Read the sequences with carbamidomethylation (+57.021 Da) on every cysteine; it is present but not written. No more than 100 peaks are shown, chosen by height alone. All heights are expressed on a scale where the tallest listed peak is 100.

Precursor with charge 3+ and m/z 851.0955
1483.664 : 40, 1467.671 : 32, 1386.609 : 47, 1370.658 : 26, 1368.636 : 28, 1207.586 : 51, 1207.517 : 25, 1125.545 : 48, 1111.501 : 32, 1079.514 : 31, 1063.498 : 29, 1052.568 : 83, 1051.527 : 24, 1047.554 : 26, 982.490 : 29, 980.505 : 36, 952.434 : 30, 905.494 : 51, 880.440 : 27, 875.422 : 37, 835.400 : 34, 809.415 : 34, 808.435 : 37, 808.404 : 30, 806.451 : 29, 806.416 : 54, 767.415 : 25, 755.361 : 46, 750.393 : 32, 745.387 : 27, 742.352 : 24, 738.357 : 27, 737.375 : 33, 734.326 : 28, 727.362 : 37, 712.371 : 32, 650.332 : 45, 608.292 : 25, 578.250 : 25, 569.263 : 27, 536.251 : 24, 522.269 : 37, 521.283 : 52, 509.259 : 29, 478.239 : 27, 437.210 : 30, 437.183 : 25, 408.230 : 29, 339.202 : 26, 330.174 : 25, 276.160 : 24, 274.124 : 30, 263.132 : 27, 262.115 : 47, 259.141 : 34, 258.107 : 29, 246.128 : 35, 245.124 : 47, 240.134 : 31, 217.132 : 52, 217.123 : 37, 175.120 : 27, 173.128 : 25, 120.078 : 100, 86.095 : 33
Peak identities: 86.10 immonium L/I, 120.08 immonium F, 240.13 b2, 263.13 b5(2+), 339.20 b3, 408.23 y3, 522.27 y4, 727.36 a7, 755.36 b7, 806.42 y7, 835.40 b8-NH3, 905.49 y8, 1052.57 y9, 1125.55 b11, 1368.64 b13-H2O
Leading candidate: [-17.0265]-QKVEGTEPTTAFNLFVGNLNFNK (prob. 90%)
PTMs: cyclisation to pyroglutamate on the N-terminus
Share of listed intensity explained: 29%
Protein match: Nucleolin (NCL, P19338)
Taxon: Homo sapiens
Precursor neutral mass: 2550.265 Da

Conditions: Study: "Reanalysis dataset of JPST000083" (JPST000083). The sample was sourced from Homo sapiens. Deep proteome profiling of a human induced pluripotent stem cell line by single-shot LC-MS/MS on a two-meter monolithic silica C18 capillary column without prefractionation. there are no experimental groups. Sample conditions: strain: 414C2 induced pluripotent stem cell line; material: cells. The digest was prepared with trypsin. Instrument used: TripleTOF 5600.